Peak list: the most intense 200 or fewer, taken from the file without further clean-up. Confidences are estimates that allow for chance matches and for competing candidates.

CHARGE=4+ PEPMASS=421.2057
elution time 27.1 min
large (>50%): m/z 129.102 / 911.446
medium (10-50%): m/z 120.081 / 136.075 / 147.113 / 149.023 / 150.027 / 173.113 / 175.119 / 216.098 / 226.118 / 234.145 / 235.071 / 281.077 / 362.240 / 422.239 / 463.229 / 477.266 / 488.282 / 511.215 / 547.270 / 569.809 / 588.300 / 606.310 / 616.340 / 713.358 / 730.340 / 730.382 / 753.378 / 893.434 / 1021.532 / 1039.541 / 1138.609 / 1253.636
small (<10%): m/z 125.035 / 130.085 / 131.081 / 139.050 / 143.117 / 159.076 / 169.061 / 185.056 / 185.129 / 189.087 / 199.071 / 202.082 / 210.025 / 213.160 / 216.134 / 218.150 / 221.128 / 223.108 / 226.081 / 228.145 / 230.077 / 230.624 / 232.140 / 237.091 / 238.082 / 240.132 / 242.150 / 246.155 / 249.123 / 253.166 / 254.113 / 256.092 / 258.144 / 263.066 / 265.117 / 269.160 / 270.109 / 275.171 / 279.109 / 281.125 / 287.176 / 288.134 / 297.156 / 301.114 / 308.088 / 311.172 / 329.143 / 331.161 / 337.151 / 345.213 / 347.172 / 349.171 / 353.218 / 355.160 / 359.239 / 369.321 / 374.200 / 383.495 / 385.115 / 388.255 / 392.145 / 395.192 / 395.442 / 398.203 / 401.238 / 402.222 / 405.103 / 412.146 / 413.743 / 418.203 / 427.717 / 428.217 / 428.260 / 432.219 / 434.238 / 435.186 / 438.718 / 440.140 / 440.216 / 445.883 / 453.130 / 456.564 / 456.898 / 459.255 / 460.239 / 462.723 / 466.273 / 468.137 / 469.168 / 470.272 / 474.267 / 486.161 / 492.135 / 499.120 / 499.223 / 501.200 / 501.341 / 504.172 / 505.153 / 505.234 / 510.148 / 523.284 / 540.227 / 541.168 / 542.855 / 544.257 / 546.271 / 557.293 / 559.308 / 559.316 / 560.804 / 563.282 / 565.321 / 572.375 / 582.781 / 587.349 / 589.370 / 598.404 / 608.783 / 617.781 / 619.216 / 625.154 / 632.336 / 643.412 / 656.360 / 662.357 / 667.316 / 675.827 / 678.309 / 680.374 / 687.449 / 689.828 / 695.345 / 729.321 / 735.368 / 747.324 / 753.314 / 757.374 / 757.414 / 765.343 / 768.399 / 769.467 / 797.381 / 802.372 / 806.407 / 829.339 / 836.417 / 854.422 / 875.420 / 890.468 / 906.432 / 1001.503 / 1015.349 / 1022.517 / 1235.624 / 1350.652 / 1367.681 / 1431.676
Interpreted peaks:
y1	147.113
y2	234.145
y3	362.240
y4	477.266
y5	606.310
y6	753.378
y7	854.422
y7^2	427.717
y8	911.446
y9	1039.541
y10	1138.609
y10^2	569.809
y11	1253.636
y12	1367.681
y12^3	456.564
y1-18	129.102
y1-17	130.085
y2-18	216.134
y3-17	345.213
y3-17^2	173.113
y4-18	459.255
y4-17	460.239
y4-17^2	230.624
y5-18	588.300
y6-18	735.368
y7-18	836.417
y8-18	893.434
y9-18	1021.532
y9-17	1022.517
y10-18^2	560.804
y11-18	1235.624
y12-17	1350.652
y12-17^2	675.827
b2-18	226.081
b4-17	412.146
a2	216.098
internal AND	301.114
internal NDV	329.143
internal DKS	331.161
internal FED	392.145
internal KGTF	434.238
internal GTFE	435.186
imm F	120.081
y12^3+i	456.898
Best candidate: NEANDVKGTFEDKSK [high]
Elemental formula: C70H112N20O28 | Calculated monoisotopic mass: 1680.7955 Da | Matched intensity: 44% | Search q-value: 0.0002 | Observed mass: 1680.794 Da | Residues the ladder does not order: N1-A3

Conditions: Protonema extracts; anti-GFP (GFP-Trap) immunoprecipitation of Citrine-tagged AARE; SDS-PAGE band excision or on-bead trypsin digestion, C18 StageTips; nanoLC-MS/MS on Orbitrap Q Exactive Plus; Mascot and MaxQuant label-free quantification. The sample: organism: Physcomitrella patens. The enzyme used for digestion was trypsin.